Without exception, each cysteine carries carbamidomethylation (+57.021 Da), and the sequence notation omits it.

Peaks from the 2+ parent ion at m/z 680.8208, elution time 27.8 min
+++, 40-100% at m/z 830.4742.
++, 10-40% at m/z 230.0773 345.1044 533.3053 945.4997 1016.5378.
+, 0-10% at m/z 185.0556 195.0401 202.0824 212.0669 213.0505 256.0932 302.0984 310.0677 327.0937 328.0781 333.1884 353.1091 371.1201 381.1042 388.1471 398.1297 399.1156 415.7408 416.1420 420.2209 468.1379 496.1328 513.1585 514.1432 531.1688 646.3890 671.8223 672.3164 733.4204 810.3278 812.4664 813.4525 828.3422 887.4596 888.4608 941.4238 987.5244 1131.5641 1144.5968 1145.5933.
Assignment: DNDADPSIISGTR
Probability: 0.99
Other contenders: none
Precursor error: +0.3 ppm
Bonds covered: 9 of 12
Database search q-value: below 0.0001
Taxon: Ferrimicrobium acidiphilum
Peptide ends: one end was not made by the enzyme
Peaks accounted for: 333.1884 [y3] | 420.2209 [y4] | 533.3053 [y5] | 646.3890 [y6] | 733.4204 [y7] | 830.4742 [y8] | 415.7408 [y8++] | 945.4997 [y9] | 1016.5378 [y10] | 1131.5641 [y11] | 230.0773 [b2] | 345.1044 [b3] | 416.1420 [b4] | 531.1688 [b5] | 828.3422 [b8] | 941.4238 [b9] | 812.4664 [y8-H2O] | 813.4525 [y8-NH3] | 212.0669 [b2-H2O] | 213.0505 [b2-NH3] | 327.0937 [b3-H2O] | 328.0781 [b3-NH3] | 398.1297 [b4-H2O] | 399.1156 [b4-NH3] | 513.1585 [b5-H2O] | 514.1432 [b5-NH3] | 810.3278 [b8-H2O] | 202.0824 [a2] | 388.1471 [a4] | 671.8223 [p-H2O++] | 302.0984 [int. DAD]

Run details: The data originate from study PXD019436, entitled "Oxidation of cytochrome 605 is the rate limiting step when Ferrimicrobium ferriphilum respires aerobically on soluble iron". Sample: Ferrimicrobium acidiphilum DSM 19497. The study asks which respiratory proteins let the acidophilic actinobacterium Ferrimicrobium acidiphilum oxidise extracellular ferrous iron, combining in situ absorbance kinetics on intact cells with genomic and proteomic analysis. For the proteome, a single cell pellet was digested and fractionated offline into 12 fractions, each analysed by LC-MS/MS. Experimental condition: strain: DSM 19497; material: cells. Digestion of the proteins employed trypsin. Fragmentation: HCD; instrument: Orbitrap Fusion.